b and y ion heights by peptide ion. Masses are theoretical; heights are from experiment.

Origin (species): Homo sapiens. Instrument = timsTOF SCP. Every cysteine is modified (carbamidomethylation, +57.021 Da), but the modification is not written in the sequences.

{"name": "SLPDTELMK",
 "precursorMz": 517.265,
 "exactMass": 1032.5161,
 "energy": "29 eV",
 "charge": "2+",
 "ms2": [[278.1533, 32, "y2"], [298.1761, 44, "b3"], [391.2374, 21, "y3"], [520.2800, 31, "y4"], [621.3276, 40, "y5"], [736.3546, 70, "y6"], [833.4073, 100, "y7"]]}

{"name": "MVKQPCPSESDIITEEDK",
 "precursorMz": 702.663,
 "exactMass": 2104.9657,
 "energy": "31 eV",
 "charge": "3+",
 "ms2": [[262.1397, 54, "y2"], [391.1823, 59, "y3"], [424.2240, 34, "y7(2+)"], [464.7226, 50, "b8(2+)"], [487.2697, 34, "b4"], [520.2249, 23, "y4"], [525.2535, 68, "y9(2+)"], [529.2439, 91, "b9(2+)"], [621.2726, 92, "y5"], [681.8172, 57, "y12(2+)"], [686.8154, 65, "b12(2+)"], [734.3567, 100, "y6"], [743.3574, 93, "b13(2+)"], [744.3531, 27, "b6"], [761.8325, 83, "y13(2+)"], [847.4407, 25, "y7"], [874.3882, 45, "y15(2+)"], [938.4357, 63, "y16(2+)"], [962.4677, 48, "y8"], [987.9698, 60, "y17(2+)"], [1049.4998, 54, "y9"], [1178.5424, 30, "y10"], [1362.6271, 20, "y12"]]}

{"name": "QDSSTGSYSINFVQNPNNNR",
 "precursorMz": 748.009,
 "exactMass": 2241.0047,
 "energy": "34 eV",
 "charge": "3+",
 "ms2": [[307.6539, 45, "y5(2+)"], [364.6754, 63, "y6(2+)"], [418.1569, 41, "b4"], [517.2477, 30, "y4"], [519.2045, 51, "b5"], [614.3005, 37, "y5"], [663.2580, 36, "b7"], [728.3434, 48, "y6"], [856.4020, 100, "y7"], [913.3534, 43, "b9"], [955.4704, 34, "y8"], [1140.4803, 4, "b11"], [1216.5818, 22, "y10"], [1287.5488, 26, "b12"]]}

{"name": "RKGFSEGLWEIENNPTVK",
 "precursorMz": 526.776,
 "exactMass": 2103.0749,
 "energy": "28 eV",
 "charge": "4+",
 "ms2": [[342.2248, 62, "b3"], [531.2800, 100, "b9(2+)"], [558.3246, 36, "y5"], [595.8013, 92, "b10(2+)"], [672.3675, 42, "y6"], [762.3893, 41, "b7"], [801.4101, 43, "y7"], [875.4734, 21, "b8"]]}

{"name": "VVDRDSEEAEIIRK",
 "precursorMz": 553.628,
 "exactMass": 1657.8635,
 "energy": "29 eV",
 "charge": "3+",
 "ms2": [[314.1711, 51, "b3"], [365.2345, 13, "y6(2+)"], [401.1905, 91, "b7(2+)"], [416.2980, 95, "y3"], [429.7558, 38, "y7(2+)"], [465.7118, 100, "b8(2+)"], [470.2722, 25, "b4"], [501.2303, 13, "b9(2+)"], [529.3820, 49, "y4"], [537.7931, 46, "y9(2+)"], [585.2991, 46, "b5"], [658.4246, 46, "y5"], [672.3311, 27, "b6"], [729.4617, 51, "y6"], [730.8706, 51, "y12(2+)"], [756.8863, 66, "b13(2+)"], [780.4048, 90, "y13(2+)"], [801.3737, 36, "b7"], [858.5043, 36, "y7"], [930.4163, 46, "b8"], [987.5469, 38, "y8"], [1001.4534, 31, "b9"], [1130.4960, 31, "b10"]]}

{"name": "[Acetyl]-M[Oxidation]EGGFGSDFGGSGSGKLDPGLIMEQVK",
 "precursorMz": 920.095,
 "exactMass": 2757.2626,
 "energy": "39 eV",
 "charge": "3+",
 "ms2": [[319.0958, 57, "b2"], [374.2398, 48, "y3"], [376.1173, 81, "b3"], [430.7491, 30, "y7(2+)"], [433.1388, 93, "b4"], [507.7863, 79, "y9(2+)"], [565.2997, 74, "y10(2+)"], [580.2072, 72, "b5"], [634.3229, 28, "y5"], [637.2286, 91, "b6"], [714.4000, 42, "y13(2+)"], [724.2607, 34, "b7"], [747.4069, 36, "y6"], [757.9160, 29, "y14(2+)"], [786.4267, 53, "y15(2+)"], [829.9427, 34, "y16(2+)"], [858.4535, 32, "y17(2+)"], [886.9642, 82, "y18(2+)"], [917.5125, 44, "y8"], [921.3860, 21, "b19(2+)"], [1014.5652, 29, "y9"], [1018.0119, 72, "y20(2+)"], [1061.5278, 37, "y21(2+)"], [1090.0386, 100, "y22(2+)"], [1129.5922, 6, "y10"], [1163.5729, 45, "y23(2+)"], [1192.0836, 52, "y24(2+)"], [1220.5942, 44, "y25(2+)"], [1242.6763, 15, "y11"], [1285.1156, 7, "y26(2+)"]]}

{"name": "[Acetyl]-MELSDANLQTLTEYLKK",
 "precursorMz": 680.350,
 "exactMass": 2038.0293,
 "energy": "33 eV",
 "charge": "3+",
 "ms2": [[303.1009, 89, "b2"], [388.2918, 44, "y3"], [416.1850, 82, "b3"], [503.2170, 100, "b4"], [618.8635, 80, "y10(2+)"], [675.8850, 73, "y11(2+)"], [680.3978, 42, "y5"], [711.4036, 63, "y12(2+)"], [768.9171, 42, "y13(2+)"], [781.4454, 62, "y6"], [812.4330, 94, "y14(2+)"], [868.9751, 63, "y15(2+)"], [894.5295, 41, "y7"], [933.4964, 89, "y16(2+)"], [946.9691, 7, "b16(2+)"], [995.5771, 45, "y8"], [1123.6357, 28, "y9"]]}

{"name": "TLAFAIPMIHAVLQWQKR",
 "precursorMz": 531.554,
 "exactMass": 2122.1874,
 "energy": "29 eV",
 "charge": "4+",
 "ms2": [[215.1390, 77, "b2"], [429.7509, 76, "y6(2+)"], [583.3331, 100, "y9(2+)"], [705.3954, 49, "y11(2+)"], [745.4104, 54, "y5"], [753.9218, 88, "y12(2+)"], [753.9287, 58, "b14(2+)"], [810.4637, 77, "y13(2+)"], [845.9823, 91, "y14(2+)"], [846.9684, 23, "b15(2+)"], [858.4944, 63, "y6"], [957.5629, 32, "y7"], [1165.6589, 48, "y9"], [1166.6390, 57, "b11"]]}

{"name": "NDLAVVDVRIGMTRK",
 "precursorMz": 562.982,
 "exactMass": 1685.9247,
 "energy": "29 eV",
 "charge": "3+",
 "ms2": [[230.0771, 32, "b2"], [303.2139, 28, "y2"], [343.1612, 35, "b3"], [414.1983, 29, "b4"], [480.7922, 62, "y8(2+)"], [513.2667, 12, "b5"], [538.3057, 30, "y9(2+)"], [587.8399, 34, "y10(2+)"], [592.3235, 24, "y5"], [637.3741, 66, "y11(2+)"], [672.8926, 100, "y12(2+)"], [705.4076, 20, "y6"], [729.4347, 85, "y13(2+)"], [786.9481, 30, "y14(2+)"], [826.4305, 14, "b8"]]}

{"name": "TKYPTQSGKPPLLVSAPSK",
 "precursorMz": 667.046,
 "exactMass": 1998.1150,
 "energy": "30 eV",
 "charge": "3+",
 "ms2": [[230.1499, 56, "b2"], [331.1976, 66, "y3"], [393.2133, 80, "b3"], [489.2667, 34, "y5"], [490.2660, 11, "b4"], [496.2640, 48, "b9(2+)"], [504.8080, 85, "y10(2+)"], [544.7904, 46, "b10(2+)"], [588.3351, 45, "y6"], [593.3168, 45, "b11(2+)"], [649.8588, 44, "b12(2+)"], [706.4008, 39, "b13(2+)"], [755.9351, 48, "b14(2+)"], [803.9618, 35, "y16(2+)"], [834.9696, 54, "b16(2+)"], [885.4935, 100, "y17(2+)"], [911.5560, 5, "y9"], [991.5208, 33, "b9"], [1008.6088, 26, "y10"]]}

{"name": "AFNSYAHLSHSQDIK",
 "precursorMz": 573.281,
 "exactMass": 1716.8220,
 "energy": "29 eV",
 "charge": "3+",
 "ms2": [[260.1969, 95, "y2"], [496.2352, 100, "b9(2+)"], [532.7778, 58, "y9(2+)"], [608.2807, 35, "b11(2+)"], [649.8280, 64, "y11(2+)"], [654.2882, 79, "b6"], [750.3655, 24, "y13(2+)"], [904.4312, 64, "b8"], [927.4894, 46, "y8"], [991.4632, 69, "b9"]]}

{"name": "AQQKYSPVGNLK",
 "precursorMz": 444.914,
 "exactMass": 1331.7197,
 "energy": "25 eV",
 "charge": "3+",
 "ms2": [[265.6685, 48, "y5(2+)"], [374.2398, 31, "y3"], [402.2060, 43, "b7(2+)"], [431.2613, 50, "y4"], [451.7402, 45, "b8(2+)"], [456.2565, 61, "b4"], [503.2900, 4, "y9(2+)"], [530.3297, 100, "y5"], [567.3193, 60, "y10(2+)"], [631.3486, 93, "y11(2+)"], [803.4046, 59, "b7"], [959.4945, 16, "b9"]]}

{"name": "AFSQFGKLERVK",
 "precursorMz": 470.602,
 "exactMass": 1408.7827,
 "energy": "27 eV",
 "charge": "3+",
 "ms2": [[386.7556, 76, "y6(2+)"], [402.2823, 77, "y3"], [488.8005, 57, "y8(2+)"], [531.3250, 39, "y4"], [596.3458, 100, "y10(2+)"], [644.4090, 51, "y5"], [669.8801, 84, "y11(2+)"], [772.5040, 70, "y6"], [829.5254, 45, "y7"], [976.5938, 32, "y8"]]}

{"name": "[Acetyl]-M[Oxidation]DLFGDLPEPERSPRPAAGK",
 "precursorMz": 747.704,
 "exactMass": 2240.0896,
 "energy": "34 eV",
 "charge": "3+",
 "ms2": [[305.0802, 32, "b2"], [418.1642, 54, "b3"], [583.3254, 54, "y11(2+)"], [696.3731, 72, "y13(2+)"], [737.2811, 35, "b6"], [752.9152, 55, "y14(2+)"], [810.4286, 61, "y15(2+)"], [838.9394, 100, "y16(2+)"], [912.4736, 48, "y17(2+)"], [948.4515, 51, "b16(2+)"], [969.0156, 49, "y18(2+)"], [1026.5291, 30, "y19(2+)"]]}